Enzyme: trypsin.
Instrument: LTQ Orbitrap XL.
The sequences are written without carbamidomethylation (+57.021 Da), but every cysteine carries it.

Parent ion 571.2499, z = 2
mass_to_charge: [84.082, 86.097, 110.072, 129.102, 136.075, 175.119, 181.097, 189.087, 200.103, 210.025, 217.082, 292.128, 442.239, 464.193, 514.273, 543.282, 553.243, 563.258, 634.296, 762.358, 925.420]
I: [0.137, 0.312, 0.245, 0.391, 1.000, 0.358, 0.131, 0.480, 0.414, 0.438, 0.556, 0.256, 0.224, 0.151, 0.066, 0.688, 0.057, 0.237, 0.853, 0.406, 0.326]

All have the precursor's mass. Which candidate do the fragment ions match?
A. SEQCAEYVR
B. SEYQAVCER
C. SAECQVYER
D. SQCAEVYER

Choose B, SEYQAVCER. The counts of b and y ions that match are 3 for A, 7 for B, 1 for C and 1 for D.

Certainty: 0.99
Identified fragments: 136.075 imm(Y), 175.119 y1, 189.087 a2, 200.103 internal-QA, 217.082 b2, 292.128 internal-YQ, 464.193 y3, 563.258 y4, 634.296 y5, 762.358 y6, 925.420 y7